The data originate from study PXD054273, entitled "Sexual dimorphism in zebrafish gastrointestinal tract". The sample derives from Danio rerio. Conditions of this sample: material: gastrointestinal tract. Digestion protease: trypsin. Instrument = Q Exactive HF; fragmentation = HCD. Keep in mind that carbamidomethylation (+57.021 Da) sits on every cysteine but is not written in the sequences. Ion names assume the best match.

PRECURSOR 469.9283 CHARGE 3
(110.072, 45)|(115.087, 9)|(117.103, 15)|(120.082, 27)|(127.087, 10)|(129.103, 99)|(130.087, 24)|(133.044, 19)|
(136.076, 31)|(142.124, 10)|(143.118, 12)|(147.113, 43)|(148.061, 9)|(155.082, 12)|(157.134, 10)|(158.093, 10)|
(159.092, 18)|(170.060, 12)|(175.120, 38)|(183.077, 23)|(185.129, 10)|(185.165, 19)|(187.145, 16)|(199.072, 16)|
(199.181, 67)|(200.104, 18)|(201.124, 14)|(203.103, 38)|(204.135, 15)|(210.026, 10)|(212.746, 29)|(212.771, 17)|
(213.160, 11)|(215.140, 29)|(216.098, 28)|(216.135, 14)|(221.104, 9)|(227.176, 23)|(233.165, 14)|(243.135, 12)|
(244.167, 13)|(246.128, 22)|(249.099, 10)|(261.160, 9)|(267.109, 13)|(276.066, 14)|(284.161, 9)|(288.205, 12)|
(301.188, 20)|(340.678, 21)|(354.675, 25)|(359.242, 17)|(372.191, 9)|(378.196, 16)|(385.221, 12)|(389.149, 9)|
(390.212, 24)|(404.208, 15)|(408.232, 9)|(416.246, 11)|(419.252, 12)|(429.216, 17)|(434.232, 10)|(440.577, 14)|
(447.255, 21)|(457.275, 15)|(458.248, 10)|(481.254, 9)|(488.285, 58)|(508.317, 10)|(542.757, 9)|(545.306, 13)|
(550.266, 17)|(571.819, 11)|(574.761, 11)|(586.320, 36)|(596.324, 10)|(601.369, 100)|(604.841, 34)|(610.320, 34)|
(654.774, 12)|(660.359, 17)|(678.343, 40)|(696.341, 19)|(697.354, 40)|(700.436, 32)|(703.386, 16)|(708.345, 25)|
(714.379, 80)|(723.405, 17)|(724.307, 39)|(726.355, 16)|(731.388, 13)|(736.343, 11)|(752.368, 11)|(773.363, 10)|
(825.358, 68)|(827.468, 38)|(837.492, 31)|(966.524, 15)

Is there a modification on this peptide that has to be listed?
No, nothing to report.

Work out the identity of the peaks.
110.07 imm H, 158.09 y1-NH3, 175.12 y1, 183.08 b2-NH3, 200.10 b2, 288.21 y2, 301.19 y5 2+, 354.68 b6 2+, 359.24 y3, 372.19 int(NKE), 404.21 b7 2+, 419.25 y7 2+, 488.29 y4, 596.32 y10-NH3 2+, 601.37 y5, 604.84 y10 2+, 660.36 y11-NH3 2+, 700.44 y6, 708.35 b6, 837.49 y7

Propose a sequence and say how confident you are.
AQNKEHVIEALR [99%]
Likely also present: ILQEGVGPK (2+, m/z 470.78): 147.11 y1, 227.18 b2, 244.17 y2, 457.28 y5, 586.32 y6, 714.38 y7, 827.47 y8